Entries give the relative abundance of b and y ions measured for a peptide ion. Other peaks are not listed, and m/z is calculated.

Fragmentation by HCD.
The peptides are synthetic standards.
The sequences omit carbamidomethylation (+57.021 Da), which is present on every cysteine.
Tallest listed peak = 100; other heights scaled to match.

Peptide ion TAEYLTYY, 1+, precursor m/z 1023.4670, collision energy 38
173.092 100 (b2)
182.081 5 (y1)
302.135 98 (b3)
345.145 9 (y2)
465.198 10 (b4)
578.282 2 (b5)

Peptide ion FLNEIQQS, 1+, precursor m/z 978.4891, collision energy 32
106.050 2 (y1)
234.108 11 (y2)
261.160 37 (b2)
362.167 12 (y3)
375.203 57 (b3)
475.251 4 (y4)
504.245 100 (b4)
617.329 18 (b5)
745.388 8 (b6)
873.446 3 (b7)

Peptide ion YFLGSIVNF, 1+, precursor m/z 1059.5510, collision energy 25
280.129 33 (y2)
311.139 40 (b2)
379.198 36 (y3)
424.223 28 (b3)
481.245 38 (b4)
492.282 22 (y4)
568.277 72 (b5)
579.314 10 (y5)
636.335 41 (y6)
681.361 100 (b6)
749.419 53 (y7)
780.429 79 (b7)
894.472 43 (b8)
896.488 3 (y8)

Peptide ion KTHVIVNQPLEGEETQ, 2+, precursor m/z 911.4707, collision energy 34
147.076 100 (y1)
230.150 8 (b2)
248.124 100 (y2)
367.209 12 (b3)
377.167 6 (y3)
460.769 30 (b8++)
466.277 46 (b4)
509.296 14 (b9++)
563.231 4 (y5)
565.838 4 (b10++)
579.361 46 (b5)
630.359 7 (b11++)
658.870 4 (b12++)
678.430 42 (b6)
692.273 4 (y6)
723.391 4 (b13++)
792.473 25 (b7)
838.436 3 (b15++)
902.410 29 (y8)
920.531 76 (b8)
1017.584 6 (b9)
1130.668 14 (b10)
1259.711 14 (b11)
1445.775 4 (b13)

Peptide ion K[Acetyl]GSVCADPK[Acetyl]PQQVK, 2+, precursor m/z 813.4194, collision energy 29
147.113 5 (y1)
228.134 29 (b2)
246.181 5 (y2)
315.166 35 (b3)
374.240 6 (y3)
414.235 8 (b4)
433.758 2 (y7++)
502.298 3 (y4)
574.265 3 (b5)
599.351 82 (y5)
606.806 1 (y10++)
645.302 4 (b6)
690.832 1 (b12++)
760.329 22 (b7)
769.457 5 (y6)
866.509 100 (y7)
981.536 21 (y8)
1027.488 16 (b9)
1052.573 21 (y9)
1212.604 44 (y10)
1311.673 9 (y11)
1380.658 1 (b12)
1398.705 6 (y12)
1455.726 5 (y13)

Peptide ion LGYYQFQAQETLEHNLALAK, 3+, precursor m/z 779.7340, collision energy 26
147.113 11 (y1)
171.113 11 (b2)
218.150 8 (y2)
331.234 5 (y3)
334.176 37 (b3)
497.239 8 (b4)
619.841 3 (y11++)
625.298 8 (b5)
629.398 3 (y6)
683.870 5 (y12++)
719.388 26 (y13++)
766.457 8 (y7)
772.366 5 (b6)
783.418 32 (y14++)
856.952 100 (y15++)
895.500 8 (y8)
920.981 66 (y16++)
1002.513 68 (y17++)
1084.045 13 (y18++)
1109.631 5 (y10)
1112.555 26 (y19++)
1238.674 5 (y11)
1437.770 3 (y13)

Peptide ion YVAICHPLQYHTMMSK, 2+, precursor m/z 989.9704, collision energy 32
147.113 6 (y1)
234.145 17 (y2)
263.139 61 (b2)
334.176 79 (b3)
365.185 17 (y3)
447.260 13 (b4)
496.226 22 (y4)
597.273 22 (y5)
607.291 5 (b5)
618.299 6 (y10++)
686.829 11 (y11++)
691.837 12 (b11++)
734.332 22 (y6)
742.361 28 (b12++)
744.350 31 (b6)
766.844 10 (y12++)
807.881 12 (b13++)
823.386 10 (y13++)
841.403 3 (b7)
858.905 24 (y14++)
873.402 10 (b14++)
897.396 17 (y7)
908.439 5 (y15++)
916.918 4 (b15++)
954.487 5 (b8)
1025.454 11 (y8)
1082.545 14 (b9)
1138.538 9 (y9)
1235.591 100 (y10)
1245.609 16 (b10)
1372.650 22 (y11)
1382.667 9 (b11)
1483.715 4 (b12)
1532.681 23 (y12)
1614.756 3 (b13)
1645.765 4 (y13)

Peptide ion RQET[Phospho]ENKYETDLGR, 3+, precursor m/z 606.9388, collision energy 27
175.119 8 (y1)
285.167 6 (b2)
345.224 40 (y3)
414.210 11 (b3)
427.206 9 (y7++)
460.251 9 (y4)
491.254 18 (y8++)
548.275 22 (y9++)
561.299 42 (y5)
565.237 16 (b8++)
612.796 8 (y10++)
629.759 9 (b9++)
690.342 83 (y6)
724.266 6 (b5)
737.796 19 (b11++)
838.309 16 (b6)
853.405 100 (y7)
966.404 8 (b7)

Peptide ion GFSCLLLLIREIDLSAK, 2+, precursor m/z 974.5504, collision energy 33
147.113 71 (y1)
205.097 29 (b2)
218.150 52 (y2)
292.129 14 (b3)
305.182 57 (y3)
418.266 76 (y4)
452.160 10 (b4)
533.293 19 (y5)
565.244 24 (b5)
678.328 19 (b6)
791.412 19 (b7)
872.505 14 (y15++)
904.496 10 (b8)
931.521 33 (y8)
1044.605 38 (y9)
1157.689 62 (y10)
1270.773 67 (y11)
1302.724 10 (b11)
1383.857 52 (y12)
1415.808 10 (b12)
1530.835 100 (b13)
1643.919 24 (b14)